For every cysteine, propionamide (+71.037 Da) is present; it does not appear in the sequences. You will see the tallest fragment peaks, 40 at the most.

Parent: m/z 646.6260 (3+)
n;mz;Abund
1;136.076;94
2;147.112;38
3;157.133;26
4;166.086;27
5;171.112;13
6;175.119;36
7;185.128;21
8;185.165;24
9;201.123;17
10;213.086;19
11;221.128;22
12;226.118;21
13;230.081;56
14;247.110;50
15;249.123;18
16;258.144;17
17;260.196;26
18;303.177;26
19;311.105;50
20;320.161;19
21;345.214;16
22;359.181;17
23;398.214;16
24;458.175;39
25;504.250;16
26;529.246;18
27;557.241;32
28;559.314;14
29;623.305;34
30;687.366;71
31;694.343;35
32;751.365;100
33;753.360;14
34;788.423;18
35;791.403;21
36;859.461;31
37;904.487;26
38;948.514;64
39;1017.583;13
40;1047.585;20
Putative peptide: YM[Oxidation]FVSNSDNLGATM[Oxidation]DLK
Confidence: 0.99
Modified residues: oxidation on M2 and oxidation on M14 | Elemental formula: C82H128N20O30S2 | Calculated mass: 1936.8547 Da | Intensity explained: 45% | Source protein: UTP--glucose-1-phosphate uridylyltransferase (PANT1444_LOCUS7698, A0A7S0EGG7)
Explained peaks:
- y7, 751.365
- imm Y, 136.076
- y7-CH4SO, 687.366
- b2, 311.105
- b3, 458.175
- y1, 147.112
- y6, 694.343
- y5, 623.305
- b4, 557.241
- y2, 260.196
- a4, 529.246
- y4-H2O, 504.250

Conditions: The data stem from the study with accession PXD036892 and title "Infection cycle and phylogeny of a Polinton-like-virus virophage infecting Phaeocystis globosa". Conditions of this sample: method: Q Exactive HF. The protein sample was treated with trypsin for digestion. Note that fragmentation was by HCD.